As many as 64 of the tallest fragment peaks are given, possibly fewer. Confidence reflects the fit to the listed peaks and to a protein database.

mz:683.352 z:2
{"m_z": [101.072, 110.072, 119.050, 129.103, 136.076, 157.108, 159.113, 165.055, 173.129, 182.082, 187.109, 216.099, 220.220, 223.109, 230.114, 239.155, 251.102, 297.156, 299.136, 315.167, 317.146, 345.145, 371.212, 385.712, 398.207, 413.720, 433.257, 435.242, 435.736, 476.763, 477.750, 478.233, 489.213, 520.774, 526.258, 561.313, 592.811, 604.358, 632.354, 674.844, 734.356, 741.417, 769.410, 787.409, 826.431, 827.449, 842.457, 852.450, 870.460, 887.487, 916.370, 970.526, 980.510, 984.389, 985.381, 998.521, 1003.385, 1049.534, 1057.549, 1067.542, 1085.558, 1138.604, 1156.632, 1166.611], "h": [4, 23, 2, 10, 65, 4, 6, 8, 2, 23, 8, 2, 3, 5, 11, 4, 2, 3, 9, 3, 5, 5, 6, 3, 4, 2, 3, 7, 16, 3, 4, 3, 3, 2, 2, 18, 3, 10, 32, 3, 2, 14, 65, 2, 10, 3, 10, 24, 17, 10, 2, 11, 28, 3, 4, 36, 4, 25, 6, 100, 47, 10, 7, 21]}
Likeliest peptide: RYLQAHTQSVY
Certainty: 99%
PTMs: none | Molecular formula: C61H92N18O18 | Theoretical neutral mass: 1364.6837 Da | Explained intensity: 78% | Cleavages seen: 8 of 10 | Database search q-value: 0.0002 | From protein: ETS domain-containing transcription factor ERF (ERF, P50548) | Protein positions: 312-322 | Order not shown by the fragments: R1-L3
Labelled peaks: 1067.542 b9-H2O | 136.076 immonium Y | 769.410 b6 | 1085.558 b9 | 998.521 b8 | 632.354 b5 | 980.510 b8-H2O | 852.450 b7-H2O | 110.072 immonium H | 182.082 y1 | 1166.611 b10-H2O | 561.313 b4 | 870.460 b7 | 435.736 b7++ | 741.417 a6 | 970.526 a8 | 230.114 int TQ | 604.358 a5 | 299.136 int TQS-H2O | 187.109 int SV | 159.113 int SV-CO | 317.146 int TQS | 101.072 immonium Q | 315.167 int QSV | 674.844 parent-NH3++ | 433.257 b3 | 297.156 int QSV-H2O | 478.233 y4-H2O | 592.811 b10++ | 216.099 int QS | 734.356 y6

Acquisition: Sample species: Homo sapiens. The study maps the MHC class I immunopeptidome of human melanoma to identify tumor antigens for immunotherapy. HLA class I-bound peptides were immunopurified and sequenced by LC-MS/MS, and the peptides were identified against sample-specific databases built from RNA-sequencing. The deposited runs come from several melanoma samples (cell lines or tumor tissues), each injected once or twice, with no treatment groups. Recorded for this sample: extract: MHC class I immunoprecipitated peptides. No protease was added before measurement. Spectra from orbitrap.